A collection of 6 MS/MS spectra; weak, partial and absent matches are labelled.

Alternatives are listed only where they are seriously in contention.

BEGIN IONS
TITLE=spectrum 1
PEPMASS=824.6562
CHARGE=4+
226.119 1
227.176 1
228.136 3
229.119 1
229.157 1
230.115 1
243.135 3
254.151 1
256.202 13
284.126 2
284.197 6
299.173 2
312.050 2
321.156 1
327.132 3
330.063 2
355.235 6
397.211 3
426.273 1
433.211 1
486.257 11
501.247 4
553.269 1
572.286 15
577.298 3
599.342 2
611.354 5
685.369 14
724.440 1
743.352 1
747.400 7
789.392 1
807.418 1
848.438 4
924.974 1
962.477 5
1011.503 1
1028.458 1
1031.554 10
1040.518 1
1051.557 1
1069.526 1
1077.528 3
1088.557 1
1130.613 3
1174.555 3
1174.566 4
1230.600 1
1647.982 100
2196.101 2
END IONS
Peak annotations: y3 (501.25), y4 (572.29), y5 (685.37), y6 (848.44), y7 (962.48), y9 (1174.56), b2 (284.20), b3 (355.24), b4 (426.27), b6 (611.35), b7 (724.44), y2-17 (321.16), a2 (256.20), internal GQL (299.17), internal PDN (327.13)
Best hit: [Carbamidomethyl]-LLAAGQLADALSQFHAAVDGDPDNYIAYYR
Estimated probability: 0.40

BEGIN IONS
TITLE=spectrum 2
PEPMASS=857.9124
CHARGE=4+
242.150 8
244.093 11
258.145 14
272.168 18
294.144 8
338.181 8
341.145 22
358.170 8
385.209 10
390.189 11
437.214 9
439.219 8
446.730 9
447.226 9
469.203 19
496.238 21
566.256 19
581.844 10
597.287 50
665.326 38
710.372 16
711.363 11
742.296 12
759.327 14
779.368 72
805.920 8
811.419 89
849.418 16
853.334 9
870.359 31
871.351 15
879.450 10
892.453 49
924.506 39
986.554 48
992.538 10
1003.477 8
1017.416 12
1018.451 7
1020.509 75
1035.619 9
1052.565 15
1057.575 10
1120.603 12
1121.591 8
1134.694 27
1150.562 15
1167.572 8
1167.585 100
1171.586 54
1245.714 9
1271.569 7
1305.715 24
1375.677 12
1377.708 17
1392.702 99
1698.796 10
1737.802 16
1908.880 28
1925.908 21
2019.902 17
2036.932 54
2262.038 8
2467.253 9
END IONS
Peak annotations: y3 (439.22), y4 (496.24), y5 (597.29), y6 (710.37), y7 (811.42), y8 (924.51), y9 (1052.57), y12 (1392.70), b3 (437.21), b4 (566.26), b5 (665.33), b6 (779.37), b6(2+) (390.19), b7 (892.45), b7(2+) (446.73), b8 (1020.51), b9 (1167.59), b14 (1737.80), b16 (1908.88), b17 (2036.93), b19 (2262.04), y2-18 (258.15), y12-17 (1375.68), b8-17 (1003.48), b9-17 (1150.56), b17-17 (2019.90), internal IQ (242.15), internal QD (244.09), internal PQD (341.15), internal QPQD (469.20)
Best hit: [Carbamidomethyl]-LEHEVNIQFPDKDDGNQPQDQITITGYEK
Estimated probability: 0.70

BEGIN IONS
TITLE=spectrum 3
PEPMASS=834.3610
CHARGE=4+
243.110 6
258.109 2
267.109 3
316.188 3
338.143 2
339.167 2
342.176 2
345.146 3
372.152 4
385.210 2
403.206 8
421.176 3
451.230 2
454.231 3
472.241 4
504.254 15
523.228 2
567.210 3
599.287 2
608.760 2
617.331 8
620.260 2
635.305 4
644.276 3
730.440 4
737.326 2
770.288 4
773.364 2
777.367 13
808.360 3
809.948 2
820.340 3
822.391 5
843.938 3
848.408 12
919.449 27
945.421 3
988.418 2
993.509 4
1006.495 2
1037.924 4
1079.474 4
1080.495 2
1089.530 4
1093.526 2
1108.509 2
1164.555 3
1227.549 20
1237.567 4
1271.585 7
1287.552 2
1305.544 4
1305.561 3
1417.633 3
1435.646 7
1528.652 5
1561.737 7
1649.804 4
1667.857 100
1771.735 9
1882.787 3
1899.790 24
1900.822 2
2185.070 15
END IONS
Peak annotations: y4 (403.21), y5 (504.25), y7 (777.37), y8 (848.41), y9 (919.45), y10 (1079.47), y14 (1435.65), b3 (258.11), b5 (523.23), b7 (737.33), b8 (808.36), b9 (945.42), b13 (1528.65), b15 (1771.74), b16 (1899.79), y14-18 (1417.63), internal EQN (372.15), internal YEQ (421.18)
Best hit: AADAH[Carbamidomethyl]VDAHYYEQNEQPTGTC[Carbamidomethyl]AAC[Carbamidomethyl]ITGGNR
Estimated probability: 0.45
Other possibilities: [Carbamidomethyl]-AADAHVDAHYYEQNEQPTGTC[Carbamidomethyl]AAC[Carbamidomethyl]ITGGNR - 0.25

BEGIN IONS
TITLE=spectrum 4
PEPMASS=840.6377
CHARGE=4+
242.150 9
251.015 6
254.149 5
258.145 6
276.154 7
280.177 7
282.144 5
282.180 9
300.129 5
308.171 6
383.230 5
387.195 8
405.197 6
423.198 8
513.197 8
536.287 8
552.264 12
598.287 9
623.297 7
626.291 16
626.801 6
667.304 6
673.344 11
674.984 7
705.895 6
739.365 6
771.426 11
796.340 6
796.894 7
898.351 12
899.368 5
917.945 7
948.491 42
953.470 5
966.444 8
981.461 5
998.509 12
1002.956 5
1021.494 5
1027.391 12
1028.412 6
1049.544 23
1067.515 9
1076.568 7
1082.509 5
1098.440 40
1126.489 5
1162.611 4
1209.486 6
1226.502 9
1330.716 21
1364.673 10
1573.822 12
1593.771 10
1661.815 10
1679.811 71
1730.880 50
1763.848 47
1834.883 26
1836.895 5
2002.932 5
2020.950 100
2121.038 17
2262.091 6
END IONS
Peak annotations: y2 (276.15), y3 (405.20), y4 (552.26), y5 (623.30), y7 (898.35), y8 (1027.39), y9 (1098.44), y10 (1226.50), b2 (308.17), b3 (423.20), b4 (536.29), b5 (673.34), b10(2+) (626.29), b11 (1364.67), b13(2+) (796.89), b15 (1763.85), b16 (1834.88), b16(2+) (917.95), b17(2+) (953.47), b18 (2020.95), b19(2+) (1067.52), b20 (2262.09), y2-18 (258.15), y10-17 (1209.49), b18-18 (2002.93), a2 (280.18), internal LQ (242.15)
Best hit: [Carbamidomethyl]-HIDIHPENTHILDGNAADLQAEC[Carbamidomethyl]DAFEEK
Estimated probability: 0.45
Other possibilities: H[Carbamidomethyl]IDIHPENTHILDGNAADLQAEC[Carbamidomethyl]DAFEEK - 0.25

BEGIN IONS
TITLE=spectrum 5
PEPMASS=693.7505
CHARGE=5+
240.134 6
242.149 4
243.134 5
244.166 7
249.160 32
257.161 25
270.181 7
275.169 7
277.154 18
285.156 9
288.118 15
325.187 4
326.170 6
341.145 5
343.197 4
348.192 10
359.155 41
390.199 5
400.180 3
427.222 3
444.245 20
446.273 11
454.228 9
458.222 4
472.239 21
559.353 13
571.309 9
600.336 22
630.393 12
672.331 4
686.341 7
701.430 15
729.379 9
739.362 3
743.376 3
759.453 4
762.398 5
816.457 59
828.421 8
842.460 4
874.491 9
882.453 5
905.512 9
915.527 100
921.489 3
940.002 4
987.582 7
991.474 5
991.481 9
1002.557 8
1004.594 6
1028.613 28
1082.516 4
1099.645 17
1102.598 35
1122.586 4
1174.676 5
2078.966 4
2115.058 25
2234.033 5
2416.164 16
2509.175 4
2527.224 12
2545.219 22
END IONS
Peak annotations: y2 (275.17), y3 (390.20), y5 (600.34), y6 (729.38), y7 (842.46), y18 (2115.06), y21 (2416.16), y22 (2545.22), b2 (277.15), b3 (348.19), y2-18 (257.16), y22-18 (2527.22), a2 (249.16), internal VEP (326.17), internal AIAS (343.20), internal PIDQ (454.23)
Best hit: YIAIASTTVETAEPEKEVEPALELLEPIDQK with a calcium ion in place of two protons (+37.947 Da) (unlocalised)
Estimated probability: 0.40

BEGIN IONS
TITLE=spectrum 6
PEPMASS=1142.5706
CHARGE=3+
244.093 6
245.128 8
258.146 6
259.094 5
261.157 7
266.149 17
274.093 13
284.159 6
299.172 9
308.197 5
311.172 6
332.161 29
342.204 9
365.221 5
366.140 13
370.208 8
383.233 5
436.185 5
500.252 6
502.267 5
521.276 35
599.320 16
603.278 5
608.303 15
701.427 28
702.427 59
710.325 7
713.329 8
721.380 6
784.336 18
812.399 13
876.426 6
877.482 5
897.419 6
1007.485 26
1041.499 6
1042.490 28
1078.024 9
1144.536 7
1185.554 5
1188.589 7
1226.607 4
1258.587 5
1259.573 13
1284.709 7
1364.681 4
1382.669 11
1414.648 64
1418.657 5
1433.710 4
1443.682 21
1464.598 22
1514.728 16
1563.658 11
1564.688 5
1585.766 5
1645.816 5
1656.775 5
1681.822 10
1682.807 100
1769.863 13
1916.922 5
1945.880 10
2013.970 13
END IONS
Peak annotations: y2 (261.16), y4 (521.28), y5 (608.30), y6 (721.38), b3 (299.17), b4 (370.21), b12 (1185.55), b5-17 (500.25), b14-17 (1382.67), b16-18 (1585.77)
Best hit: NIAAFGGDPDNITIFGESAGAASVSLQTLSPYNK
Estimated probability: 0.60

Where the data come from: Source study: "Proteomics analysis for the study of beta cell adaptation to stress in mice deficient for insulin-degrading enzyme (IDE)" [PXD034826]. The origin of the sample is Mus musculus. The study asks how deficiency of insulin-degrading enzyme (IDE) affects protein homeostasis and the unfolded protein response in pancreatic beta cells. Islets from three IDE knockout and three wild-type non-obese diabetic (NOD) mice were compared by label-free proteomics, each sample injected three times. Islets (~100 per mouse) lysed in RIPA, ethanol-precipitated, reduced/alkylated (TCEP/CAA), trypsin digested; nanoLC on 50 cm C18 column, 180 min gradient, Q Exactive Plus, top-10 data-dependent HCD, triplicate injections. The proteins had been digested by trypsin. Where isotope peaks gave a fragment's charge, it was converted to its singly charged m/z.